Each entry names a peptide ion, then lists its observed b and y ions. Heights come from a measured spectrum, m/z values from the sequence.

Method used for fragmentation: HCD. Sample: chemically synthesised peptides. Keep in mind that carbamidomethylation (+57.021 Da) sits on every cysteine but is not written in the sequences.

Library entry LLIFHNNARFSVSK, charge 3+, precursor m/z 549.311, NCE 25
mz:147.1128 ab:48 <y1>
mz:227.1754 ab:349 <b2>
mz:234.1448 ab:42 <y2>
mz:284.1605 ab:5 <y5²⁺>
mz:333.2133 ab:4 <y3>
mz:340.2595 ab:60 <b3>
mz:397.7296 ab:5 <y7²⁺>
mz:420.2453 ab:4 <y4>
mz:454.7511 ab:4 <y8²⁺>
mz:487.3279 ab:9 <b4>
mz:511.7725 ab:67 <y9²⁺>
mz:540.3091 ab:27 <b9²⁺>
mz:567.3137 ab:6 <y5>
mz:580.3020 ab:312 <y10²⁺>
mz:613.8433 ab:5 <b10²⁺>
mz:624.3868 ab:15 <b5>
mz:653.8362 ab:664 <y11²⁺>
mz:657.3593 ab:19 <b11²⁺>
mz:706.8935 ab:24 <b12²⁺>
mz:710.3782 ab:999 <y12²⁺>
mz:738.4297 ab:22 <b6>
mz:750.4095 ab:49 <b13²⁺>
mz:766.9202 ab:134 <y13²⁺>
mz:794.4519 ab:4 <y7>
mz:908.4948 ab:8 <y8>
mz:1022.5378 ab:19 <y9>

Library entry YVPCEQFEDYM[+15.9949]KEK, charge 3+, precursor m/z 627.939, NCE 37
mz:147.1128 ab:583 <y1>
mz:263.1390 ab:999 <b2>
mz:276.1554 ab:367 <y2>
mz:357.6782 ab:136 <y5²⁺>
mz:404.2504 ab:927 <y3>
mz:415.1917 ab:77 <y6²⁺>
mz:551.2858 ab:480 <y4>
mz:714.3491 ab:698 <y5>
mz:761.8130 ab:254 <y11²⁺>
mz:810.3395 ab:285 <y12²⁺>
mz:829.3760 ab:554 <y6>
mz:958.4186 ab:490 <y7>
mz:1105.4871 ab:504 <y8>
mz:1233.5457 ab:133 <y9>
mz:1362.5883 ab:218 <y10>

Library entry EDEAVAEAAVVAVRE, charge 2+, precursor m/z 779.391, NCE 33
mz:148.0604 ab:36 <y1>
mz:245.0768 ab:177 <b2>
mz:304.1616 ab:95 <y2>
mz:374.1194 ab:231 <b3>
mz:403.2299 ab:74 <y3>
mz:445.1565 ab:230 <b4>
mz:474.2671 ab:180 <y4>
mz:544.2249 ab:67 <b5>
mz:573.3355 ab:202 <y5>
mz:615.2620 ab:35 <b6>
mz:672.4039 ab:173 <y6>
mz:743.4410 ab:283 <y7>
mz:744.3046 ab:14 <b7>
mz:814.4781 ab:393 <y8>
mz:815.3417 ab:16 <b8>
mz:886.3788 ab:18 <b9>
mz:943.5208 ab:400 <y9>
mz:1014.5579 ab:999 <y10>
mz:1113.6262 ab:295 <y11>
mz:1184.6633 ab:99 <y12>
mz:1313.7059 ab:17 <y13>

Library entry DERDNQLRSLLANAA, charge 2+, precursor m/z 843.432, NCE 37
mz:161.0921 ab:87 <y2>
mz:245.0768 ab:55 <b2>
mz:401.1779 ab:116 <b3>
mz:514.2494 ab:58 <b8²⁺>
mz:516.2049 ab:171 <b4>
mz:614.3074 ab:47 <b10²⁺>
mz:670.8495 ab:47 <b11²⁺>
mz:706.3680 ab:77 <b12²⁺>
mz:721.3972 ab:198 <y13²⁺>
mz:763.3895 ab:140 <b13²⁺>
mz:785.9185 ab:999 <y14²⁺>
mz:871.3904 ab:60 <b7>
mz:1170.6589 ab:117 <y11>
mz:1285.6859 ab:99 <y12>

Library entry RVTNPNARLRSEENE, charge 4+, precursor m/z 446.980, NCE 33
mz:148.0604 ab:115 <y1>
mz:256.1768 ab:162 <b2>
mz:284.6637 ab:5 <b5²⁺>
mz:357.2245 ab:135 <b3>
mz:393.5670 ab:16 <b10³⁺>
mz:422.5777 ab:12 <b11³⁺>
mz:455.2543 ab:16 <b8²⁺>
mz:465.5919 ab:96 <b12³⁺>
mz:471.2674 ab:323 <b4>
mz:508.6061 ab:352 <b13³⁺>
mz:546.6204 ab:999 <b14³⁺>
mz:552.2756 ab:24 <y9²⁺>
mz:609.2971 ab:27 <y10²⁺>
mz:657.8235 ab:54 <y11²⁺>

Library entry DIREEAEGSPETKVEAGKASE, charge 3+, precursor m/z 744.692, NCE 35
mz:148.0604 ab:478 <y1>
mz:229.1183 ab:145 <b2>
mz:235.0925 ab:519 <y2>
mz:306.1296 ab:68 <y3>
mz:385.2194 ab:145 <b3>
mz:422.1958 ab:69 <b7²⁺>
mz:434.2245 ab:136 <y4>
mz:450.7065 ab:37 <b8²⁺>
mz:459.7482 ab:87 <y9²⁺>
mz:491.2460 ab:222 <y5>
mz:494.2225 ab:69 <b9²⁺>
mz:510.2720 ab:90 <y10²⁺>
mz:514.2620 ab:53 <b4>
mz:562.2831 ab:300 <y6>
mz:623.3197 ab:168 <y12²⁺>
mz:643.3046 ab:310 <b5>
mz:657.7941 ab:30 <b12²⁺>
mz:691.3257 ab:332 <y7>
mz:695.3464 ab:29 <y14²⁺>
mz:714.3417 ab:332 <b6>
mz:771.3757 ab:214 <b14²⁺>
mz:790.3941 ab:337 <y8>
mz:835.8970 ab:91 <b15²⁺>
mz:843.3843 ab:331 <b7>
mz:871.4156 ab:65 <b16²⁺>
mz:899.9263 ab:42 <b17²⁺>
mz:900.4058 ab:532 <b8>
mz:918.4891 ab:147 <y9>
mz:963.9738 ab:75 <b18²⁺>
mz:987.4378 ab:999 <b9>
mz:1019.5367 ab:102 <y10>
mz:1148.5793 ab:42 <y11>
mz:1213.5331 ab:360 <b11>
mz:1245.6321 ab:55 <y12>
mz:1314.5808 ab:175 <b12>

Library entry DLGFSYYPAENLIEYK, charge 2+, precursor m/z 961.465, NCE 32
mz:147.1128 ab:185 <y1>
mz:229.1183 ab:439 <b2>
mz:286.1397 ab:781 <b3>
mz:310.1761 ab:184 <y2>
mz:433.2082 ab:120 <b4>
mz:439.2187 ab:129 <y3>
mz:552.3028 ab:176 <y4>
mz:683.3035 ab:117 <b6>
mz:779.4298 ab:128 <y6>
mz:908.4724 ab:148 <y7>
mz:1076.5623 ab:999 <y9>
mz:1239.6256 ab:319 <y10>
mz:1489.7209 ab:124 <y12>

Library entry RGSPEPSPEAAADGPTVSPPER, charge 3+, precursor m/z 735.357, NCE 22
mz:175.1190 ab:40 <y1>
mz:249.6372 ab:101 <y4²⁺>
mz:301.1619 ab:77 <b3>
mz:441.7376 ab:671 <y8²⁺>
mz:469.2223 ab:79 <b9²⁺>
mz:470.2484 ab:223 <y9²⁺>
mz:498.2671 ab:999 <y4>
mz:504.7409 ab:418 <b10²⁺>
mz:527.2573 ab:205 <b5>
mz:527.7618 ab:88 <y10²⁺>
mz:540.2595 ab:617 <b11²⁺>
mz:563.2804 ab:72 <y11²⁺>
mz:575.7780 ab:382 <b12²⁺>
mz:585.2991 ab:995 <y5>
mz:598.7990 ab:62 <y12²⁺>
mz:624.3100 ab:54 <b6>
mz:633.2914 ab:138 <b13²⁺>
mz:661.8022 ab:335 <b14²⁺>
mz:684.3675 ab:192 <y6>
mz:711.3420 ab:280 <b7>
mz:747.3652 ab:140 <y15²⁺>
mz:760.8524 ab:155 <b16²⁺>
mz:785.4152 ab:69 <y7>
mz:810.3867 ab:100 <b17²⁺>
mz:853.9026 ab:480 <b18²⁺>
mz:882.4680 ab:361 <y8>
mz:937.4374 ab:126 <b9>
mz:939.4894 ab:322 <y9>
mz:1008.4745 ab:120 <b10>
mz:1054.5164 ab:316 <y10>
mz:1079.5116 ab:140 <b11>
mz:1125.5535 ab:124 <y11>
mz:1150.5487 ab:122 <b12>
mz:1265.5757 ab:162 <b13>
mz:1322.5972 ab:201 <b14>

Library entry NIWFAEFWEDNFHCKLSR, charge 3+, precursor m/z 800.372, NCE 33
mz:175.1190 ab:771 <y1>
mz:228.1343 ab:999 <b2>
mz:262.1510 ab:353 <y2>
mz:375.2350 ab:321 <y3>
mz:414.2136 ab:526 <b3>
mz:503.3300 ab:276 <y4>
mz:663.3607 ab:803 <y5>
mz:746.3435 ab:586 <y11²⁺>
mz:819.8777 ab:477 <y12²⁺>
mz:884.3990 ab:302 <y13²⁺>
mz:919.9176 ab:841 <y14²⁺>
mz:947.4880 ab:352 <y7>
mz:993.4518 ab:896 <y15²⁺>
mz:1061.5309 ab:828 <y8>
mz:1086.4915 ab:653 <y16²⁺>
mz:1176.5579 ab:649 <y9>
mz:1305.6005 ab:713 <y10>
mz:1491.6798 ab:497 <y11>